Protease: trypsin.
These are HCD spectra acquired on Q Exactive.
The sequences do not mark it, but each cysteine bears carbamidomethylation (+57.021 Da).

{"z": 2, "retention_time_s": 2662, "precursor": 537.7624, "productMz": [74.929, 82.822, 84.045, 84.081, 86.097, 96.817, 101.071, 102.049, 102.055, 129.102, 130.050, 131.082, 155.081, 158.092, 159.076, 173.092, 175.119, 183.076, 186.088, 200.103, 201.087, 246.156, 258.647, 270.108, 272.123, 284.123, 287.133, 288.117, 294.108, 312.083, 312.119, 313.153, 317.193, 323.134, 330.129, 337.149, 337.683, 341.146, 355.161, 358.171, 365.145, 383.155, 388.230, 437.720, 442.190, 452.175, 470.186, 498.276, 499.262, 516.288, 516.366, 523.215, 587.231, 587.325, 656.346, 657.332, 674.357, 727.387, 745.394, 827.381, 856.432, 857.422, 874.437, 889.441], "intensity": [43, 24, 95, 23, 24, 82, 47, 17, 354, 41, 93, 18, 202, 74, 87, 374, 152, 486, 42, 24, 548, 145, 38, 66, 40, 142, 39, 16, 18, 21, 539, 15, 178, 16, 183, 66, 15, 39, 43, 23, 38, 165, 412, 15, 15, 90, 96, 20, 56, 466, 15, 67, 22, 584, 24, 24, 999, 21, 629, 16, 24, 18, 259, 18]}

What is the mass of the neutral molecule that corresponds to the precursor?
It is 1073.510 Da, since (m/z − 1.00728) × 2 gives that value.

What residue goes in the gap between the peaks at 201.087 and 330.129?
The residue matching the gap of 129.042 is glutamate (E), residue mass 129.043.

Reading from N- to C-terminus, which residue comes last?
Arginine, symbol R.

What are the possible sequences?
  EAEASAQAAAR, 99%

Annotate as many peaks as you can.
175.119 is y1, 246.156 is y2, 317.193 is y3, 388.230 is y4, 516.288 is y5, 258.647 is y5^2, 587.325 is y6, 674.357 is y7, 337.683 is y7^2, 745.394 is y8, 874.437 is y9, 437.720 is y9^2, 201.087 is b2, 330.129 is b3, 158.092 is y1-NH3, 499.262 is y5-NH3, 656.346 is y7-H2O, 657.332 is y7-NH3, 727.387 is y8-H2O, 856.432 is y9-H2O, 183.076 is b2-H2O, 312.119 is b3-H2O, 383.155 is b4-H2O, 470.186 is b5-H2O, 102.055 is a1, 173.092 is a2, 131.082 is internal-AS-CO, 159.076 is internal-AS, 200.103 is internal-AQ, 270.108 is internal-EAS-H2O, 272.123 is internal-AEA, 287.133 is internal-SAQ, 288.117 is internal-EAS, 358.171 is internal-ASAQ, 84.045 is E-H2O immonium, 101.071 is Q immonium

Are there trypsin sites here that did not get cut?
No site was missed.

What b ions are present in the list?
b2 and b3.

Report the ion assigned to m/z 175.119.
m/z 175.119 is identified as y1, representing the last residue (R), charge 1+.

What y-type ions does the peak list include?
y1, y2, y3, y4, y5, y6, y7, y8 and y9.